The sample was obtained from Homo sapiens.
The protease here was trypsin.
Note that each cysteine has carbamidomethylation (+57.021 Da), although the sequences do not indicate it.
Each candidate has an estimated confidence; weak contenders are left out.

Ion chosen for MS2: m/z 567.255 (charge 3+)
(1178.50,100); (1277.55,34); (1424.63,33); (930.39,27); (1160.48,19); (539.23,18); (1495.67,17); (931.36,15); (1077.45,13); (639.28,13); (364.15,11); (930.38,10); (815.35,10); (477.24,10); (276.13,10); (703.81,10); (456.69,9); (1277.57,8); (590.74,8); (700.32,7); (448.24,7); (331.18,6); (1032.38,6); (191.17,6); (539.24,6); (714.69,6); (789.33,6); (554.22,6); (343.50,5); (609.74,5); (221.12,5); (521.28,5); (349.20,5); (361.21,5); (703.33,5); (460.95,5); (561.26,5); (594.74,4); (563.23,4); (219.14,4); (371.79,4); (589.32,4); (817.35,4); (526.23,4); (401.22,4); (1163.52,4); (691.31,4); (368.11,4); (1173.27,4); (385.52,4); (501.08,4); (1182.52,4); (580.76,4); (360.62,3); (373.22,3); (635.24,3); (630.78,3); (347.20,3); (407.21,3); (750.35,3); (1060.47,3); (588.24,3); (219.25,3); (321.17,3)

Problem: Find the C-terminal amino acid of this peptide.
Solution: Residue: lysine (K).

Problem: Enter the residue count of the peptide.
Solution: Length: 15 residues.

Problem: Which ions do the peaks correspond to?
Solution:
m/z 361.21: y3
m/z 448.24: y4
m/z 700.32: y6
m/z 815.35: y7
m/z 930.38: y8
m/z 1077.45: y9
m/z 539.23: y9++
m/z 1178.50: y10
m/z 1277.57: y11
m/z 639.28: y11++
m/z 1424.63: y12
m/z 1495.67: y13
m/z 276.13: b3
m/z 456.69: y8-H2O++
m/z 1160.48: y10-H2O
m/z 580.76: y10-H2O++
m/z 630.78: y11-NH3++
m/z 703.81: y12-H2O++
m/z 561.26: precursor-H2O+++
m/z 364.15: int(TFD)

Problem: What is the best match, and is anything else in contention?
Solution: GFAFVTFDDHDSVDK [very strong]

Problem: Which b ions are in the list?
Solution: b3.

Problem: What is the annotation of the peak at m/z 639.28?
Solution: Peak at m/z 639.28, assigned y11++: the last 11 residues (VTFDDHDSVDK), charge 2+.

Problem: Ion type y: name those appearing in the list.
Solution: y3, y4, y6, y7, y8, y9, y10, y11, y12 and y13.

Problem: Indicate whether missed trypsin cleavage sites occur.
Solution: It has none.